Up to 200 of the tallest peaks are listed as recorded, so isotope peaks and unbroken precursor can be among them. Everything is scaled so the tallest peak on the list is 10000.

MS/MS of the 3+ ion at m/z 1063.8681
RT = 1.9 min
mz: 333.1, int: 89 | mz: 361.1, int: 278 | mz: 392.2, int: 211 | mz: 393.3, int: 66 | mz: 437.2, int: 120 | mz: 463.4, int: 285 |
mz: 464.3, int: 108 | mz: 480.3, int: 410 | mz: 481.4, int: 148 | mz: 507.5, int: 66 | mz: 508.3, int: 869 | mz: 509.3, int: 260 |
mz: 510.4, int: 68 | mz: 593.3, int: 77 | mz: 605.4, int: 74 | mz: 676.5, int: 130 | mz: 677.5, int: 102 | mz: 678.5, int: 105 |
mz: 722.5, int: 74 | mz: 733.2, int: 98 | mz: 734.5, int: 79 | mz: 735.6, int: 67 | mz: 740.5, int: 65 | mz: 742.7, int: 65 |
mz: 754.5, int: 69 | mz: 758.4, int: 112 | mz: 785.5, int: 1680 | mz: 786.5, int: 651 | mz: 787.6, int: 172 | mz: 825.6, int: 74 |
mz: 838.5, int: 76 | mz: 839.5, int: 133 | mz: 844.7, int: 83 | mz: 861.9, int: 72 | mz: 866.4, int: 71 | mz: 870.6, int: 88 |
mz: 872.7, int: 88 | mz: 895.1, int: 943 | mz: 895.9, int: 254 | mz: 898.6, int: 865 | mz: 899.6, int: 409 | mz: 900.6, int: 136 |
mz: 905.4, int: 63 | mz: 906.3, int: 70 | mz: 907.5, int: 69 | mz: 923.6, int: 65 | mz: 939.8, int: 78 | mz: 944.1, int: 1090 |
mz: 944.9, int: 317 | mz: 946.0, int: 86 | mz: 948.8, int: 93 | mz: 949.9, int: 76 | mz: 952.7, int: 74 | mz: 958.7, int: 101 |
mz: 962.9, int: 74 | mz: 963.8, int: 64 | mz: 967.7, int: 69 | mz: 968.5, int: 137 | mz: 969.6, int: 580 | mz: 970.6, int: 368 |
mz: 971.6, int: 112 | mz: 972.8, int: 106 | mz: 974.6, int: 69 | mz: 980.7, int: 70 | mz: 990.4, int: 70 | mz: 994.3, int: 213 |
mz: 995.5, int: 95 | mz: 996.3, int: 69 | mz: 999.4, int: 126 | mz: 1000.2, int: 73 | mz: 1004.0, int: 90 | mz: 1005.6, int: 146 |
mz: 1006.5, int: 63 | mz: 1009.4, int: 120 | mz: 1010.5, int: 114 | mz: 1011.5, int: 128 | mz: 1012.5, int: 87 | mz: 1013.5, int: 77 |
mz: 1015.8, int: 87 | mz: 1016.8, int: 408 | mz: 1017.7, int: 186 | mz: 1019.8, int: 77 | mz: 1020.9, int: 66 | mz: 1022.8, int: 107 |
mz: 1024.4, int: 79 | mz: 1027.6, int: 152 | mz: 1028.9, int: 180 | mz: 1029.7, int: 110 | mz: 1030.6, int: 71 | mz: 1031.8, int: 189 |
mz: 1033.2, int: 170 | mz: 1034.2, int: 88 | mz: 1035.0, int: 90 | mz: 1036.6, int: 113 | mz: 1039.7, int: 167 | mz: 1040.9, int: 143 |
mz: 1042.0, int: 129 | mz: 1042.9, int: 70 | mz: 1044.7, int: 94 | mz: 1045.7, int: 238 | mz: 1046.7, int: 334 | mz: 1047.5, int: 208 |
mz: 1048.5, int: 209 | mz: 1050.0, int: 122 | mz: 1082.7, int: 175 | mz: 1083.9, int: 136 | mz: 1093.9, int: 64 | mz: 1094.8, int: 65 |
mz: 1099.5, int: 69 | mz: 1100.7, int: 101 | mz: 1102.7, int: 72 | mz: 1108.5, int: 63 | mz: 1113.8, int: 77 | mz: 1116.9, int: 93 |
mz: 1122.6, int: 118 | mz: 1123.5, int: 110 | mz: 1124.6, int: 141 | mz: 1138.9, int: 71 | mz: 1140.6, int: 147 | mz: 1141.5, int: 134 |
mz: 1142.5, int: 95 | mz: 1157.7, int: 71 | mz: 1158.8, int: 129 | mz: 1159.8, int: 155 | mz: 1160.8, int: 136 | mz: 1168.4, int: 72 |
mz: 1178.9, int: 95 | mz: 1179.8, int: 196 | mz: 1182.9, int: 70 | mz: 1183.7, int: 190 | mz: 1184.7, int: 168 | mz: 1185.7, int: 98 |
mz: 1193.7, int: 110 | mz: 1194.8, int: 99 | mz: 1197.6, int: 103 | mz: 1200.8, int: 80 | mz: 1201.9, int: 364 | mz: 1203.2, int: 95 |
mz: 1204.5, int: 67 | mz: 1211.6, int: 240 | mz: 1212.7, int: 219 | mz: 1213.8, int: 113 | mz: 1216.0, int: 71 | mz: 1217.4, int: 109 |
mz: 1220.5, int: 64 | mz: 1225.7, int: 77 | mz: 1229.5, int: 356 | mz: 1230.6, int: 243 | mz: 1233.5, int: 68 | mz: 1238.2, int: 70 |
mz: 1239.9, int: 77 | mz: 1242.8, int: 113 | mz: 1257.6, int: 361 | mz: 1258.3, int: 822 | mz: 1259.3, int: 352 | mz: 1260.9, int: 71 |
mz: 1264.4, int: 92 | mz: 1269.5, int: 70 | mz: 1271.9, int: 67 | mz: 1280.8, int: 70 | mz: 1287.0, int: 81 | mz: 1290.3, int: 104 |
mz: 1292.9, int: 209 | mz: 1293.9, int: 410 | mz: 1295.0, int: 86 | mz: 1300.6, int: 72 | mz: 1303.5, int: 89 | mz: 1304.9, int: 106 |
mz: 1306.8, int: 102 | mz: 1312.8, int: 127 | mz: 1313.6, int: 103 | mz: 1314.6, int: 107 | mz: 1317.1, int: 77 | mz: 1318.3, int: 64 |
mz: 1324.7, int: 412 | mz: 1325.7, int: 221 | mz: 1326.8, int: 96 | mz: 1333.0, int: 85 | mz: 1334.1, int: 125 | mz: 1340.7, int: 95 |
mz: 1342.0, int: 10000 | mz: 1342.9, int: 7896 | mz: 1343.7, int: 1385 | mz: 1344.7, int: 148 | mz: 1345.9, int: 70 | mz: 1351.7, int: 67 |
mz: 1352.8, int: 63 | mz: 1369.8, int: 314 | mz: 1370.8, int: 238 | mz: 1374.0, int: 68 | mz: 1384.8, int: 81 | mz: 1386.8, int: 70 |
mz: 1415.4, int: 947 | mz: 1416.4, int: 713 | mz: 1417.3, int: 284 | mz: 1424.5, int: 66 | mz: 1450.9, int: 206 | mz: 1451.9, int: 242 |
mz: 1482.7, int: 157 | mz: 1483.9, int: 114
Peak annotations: 1342.0 -> y25(2+) | 944.1 -> y26(3+) | 1415.4 -> y26(2+) | 895.1 -> y25(3+) | 508.3 -> b5 | 480.3 -> a5 | 1369.8 -> b14-NH3 | 361.1 -> b4 | 1370.8 -> b14-NH3+i | 1450.9 -> y27(2+)
Best hit: AAFAFPAPVAQVESDVGC(+57.02)LELFHGPTLAFK (prob. 90%)
Chemical formula: C149H221N35O41S; Mass error: -5.6 ppm; Bond coverage: 3 of 29; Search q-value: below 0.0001; Observed mass: 3188.582 Da; Order not fixed by the main ion series: A1-F3, P6-K30

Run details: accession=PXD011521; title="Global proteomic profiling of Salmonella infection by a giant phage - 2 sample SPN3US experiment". Enzymatic digestion was performed using trypsin. Which instrument? LTQ Orbitrap Velos. The fragment scans are low resolution (about ±0.5 m/z).